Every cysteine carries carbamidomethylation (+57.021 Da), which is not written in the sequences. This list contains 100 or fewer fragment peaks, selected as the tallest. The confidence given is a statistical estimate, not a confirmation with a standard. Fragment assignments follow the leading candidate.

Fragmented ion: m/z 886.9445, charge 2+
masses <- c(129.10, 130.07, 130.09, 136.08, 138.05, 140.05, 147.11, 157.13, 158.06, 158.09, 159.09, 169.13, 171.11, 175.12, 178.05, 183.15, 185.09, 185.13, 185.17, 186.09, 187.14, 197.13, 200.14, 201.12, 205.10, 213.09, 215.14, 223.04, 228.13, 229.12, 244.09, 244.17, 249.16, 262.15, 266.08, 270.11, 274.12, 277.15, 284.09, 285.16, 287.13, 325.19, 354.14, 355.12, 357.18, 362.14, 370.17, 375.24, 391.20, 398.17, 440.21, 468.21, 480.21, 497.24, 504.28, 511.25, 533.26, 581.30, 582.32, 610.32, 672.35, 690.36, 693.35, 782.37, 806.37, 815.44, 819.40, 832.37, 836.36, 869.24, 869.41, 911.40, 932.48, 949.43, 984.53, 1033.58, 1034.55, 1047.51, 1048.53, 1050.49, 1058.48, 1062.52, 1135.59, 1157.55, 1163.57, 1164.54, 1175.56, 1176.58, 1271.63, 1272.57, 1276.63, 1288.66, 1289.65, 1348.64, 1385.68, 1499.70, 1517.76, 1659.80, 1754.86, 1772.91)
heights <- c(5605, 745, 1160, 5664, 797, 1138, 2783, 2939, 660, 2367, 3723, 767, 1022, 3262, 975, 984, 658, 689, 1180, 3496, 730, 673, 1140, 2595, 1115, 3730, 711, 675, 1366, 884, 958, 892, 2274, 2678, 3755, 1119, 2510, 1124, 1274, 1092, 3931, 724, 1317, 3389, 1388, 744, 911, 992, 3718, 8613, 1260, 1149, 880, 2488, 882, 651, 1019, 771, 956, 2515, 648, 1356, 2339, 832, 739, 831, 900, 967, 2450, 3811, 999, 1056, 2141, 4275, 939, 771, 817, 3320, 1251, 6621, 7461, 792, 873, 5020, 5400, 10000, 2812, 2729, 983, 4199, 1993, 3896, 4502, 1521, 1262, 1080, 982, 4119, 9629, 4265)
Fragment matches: 175.12 y1; 375.24 y3; 504.28 y4; 690.36 y5; 819.40 y6; 932.48 y7; 1047.51 y8; 1175.56 y9; 1288.66 y10; 186.09 b2; 672.35 y5-H2O; 1157.55 y9-H2O; 1271.63 y10-NH3; 354.14 b4-H2O; 355.12 b4-NH3; 468.21 b5-NH3; 581.30 b6-NH3; 158.09 a2; 159.09 imm(W)
Rank 1: QGADILQDLEWESIR, high, 98%
Modified residues: none
Molecular formula: C77H121N21O27
Calculated monoisotopic mass: 1771.8741 Da
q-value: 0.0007
Protein's organism: Nematostella vectensis

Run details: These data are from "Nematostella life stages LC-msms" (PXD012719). Sample source (organism): Nematostella vectensis. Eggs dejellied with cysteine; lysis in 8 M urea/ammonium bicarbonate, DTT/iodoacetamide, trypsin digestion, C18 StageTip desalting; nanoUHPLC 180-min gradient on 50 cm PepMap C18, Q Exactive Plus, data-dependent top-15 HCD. The protein sample was treated with trypsin for digestion. Fragment m/z values are singly charged equivalents where a charge could be assigned, and as recorded otherwise.